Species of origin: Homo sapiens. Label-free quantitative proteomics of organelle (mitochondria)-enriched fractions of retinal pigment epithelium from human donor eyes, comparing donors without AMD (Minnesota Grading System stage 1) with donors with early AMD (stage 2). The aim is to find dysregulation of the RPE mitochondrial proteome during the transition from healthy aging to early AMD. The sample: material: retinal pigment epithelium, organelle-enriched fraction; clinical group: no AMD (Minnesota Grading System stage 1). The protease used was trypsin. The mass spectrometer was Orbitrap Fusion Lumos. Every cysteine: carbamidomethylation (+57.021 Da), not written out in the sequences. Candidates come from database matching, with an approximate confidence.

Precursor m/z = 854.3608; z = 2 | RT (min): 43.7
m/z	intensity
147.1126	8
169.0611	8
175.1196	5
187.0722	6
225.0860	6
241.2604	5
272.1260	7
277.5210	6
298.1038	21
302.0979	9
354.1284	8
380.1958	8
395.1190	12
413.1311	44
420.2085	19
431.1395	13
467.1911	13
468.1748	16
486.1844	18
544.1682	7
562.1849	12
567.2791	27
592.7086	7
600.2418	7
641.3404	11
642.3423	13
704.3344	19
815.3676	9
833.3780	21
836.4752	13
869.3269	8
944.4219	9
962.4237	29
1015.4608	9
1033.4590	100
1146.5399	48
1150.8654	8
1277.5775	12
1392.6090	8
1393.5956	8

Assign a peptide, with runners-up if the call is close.
* EGEDMIAEEHFGSEK (0.99)

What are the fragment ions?
y1 at 147.1126 | b2-H2O at 169.0611 | b2 at 187.0722 | b3-H2O at 298.1038 | internal GED at 302.0979 | b4-H2O at 413.1311 | y4 at 420.2085 | b4 at 431.1395 | internal AEEH at 467.1911 | b5-H2O at 544.1682 | b5 at 562.1849 | y5 at 567.2791 | y6 at 704.3344 | y7-H2O at 815.3676 | y7 at 833.3780 | y8 at 962.4237 | y9 at 1033.4590 | y10 at 1146.5399 | y11 at 1277.5775 | y12 at 1392.6090

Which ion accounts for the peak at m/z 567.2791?
m/z 567.2791: y5, the last 5 residues (FGSEK), charge 1+.

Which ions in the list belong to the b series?
b2, b4 and b5.

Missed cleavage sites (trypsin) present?
Missed cleavages: none.

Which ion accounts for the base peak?
The peak at m/z 1033.4590 comes from y9, that is, the last 9 residues (AEEHFGSEK), charge 1+.